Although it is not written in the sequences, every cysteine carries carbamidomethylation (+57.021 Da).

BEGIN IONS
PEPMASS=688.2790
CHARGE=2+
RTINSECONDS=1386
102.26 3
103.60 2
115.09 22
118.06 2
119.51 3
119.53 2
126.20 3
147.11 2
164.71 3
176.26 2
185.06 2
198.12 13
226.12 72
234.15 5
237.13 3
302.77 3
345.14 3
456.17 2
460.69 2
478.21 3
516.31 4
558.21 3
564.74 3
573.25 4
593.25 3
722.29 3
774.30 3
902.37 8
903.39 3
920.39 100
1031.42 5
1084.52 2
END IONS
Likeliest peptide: DDPQPTEDDESK - firm, 99%
Mods: none; Monoisotopic mass: 1374.5423 Da; Mass error: +0.8 ppm; Share of listed intensity explained: 77%; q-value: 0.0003; Protein's organism: Drosophila melanogaster
Peaks accounted for:
147.11: y1
234.15: y2
478.21: y4
593.25: y5
722.29: y6
920.39: y8
460.69: y8²⁺
573.25: y10²⁺
456.17: b4
902.37: y8-H2O
1031.42: y9-NH3
564.74: y10-NH3²⁺
198.12: int. PQ-CO
226.12: int. PQ

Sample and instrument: The sample under study is from Drosophila melanogaster. Experimental condition: material: flight muscle. The digestion used trypsin. Fragmentation: HCD; instrument: Q Exactive HF.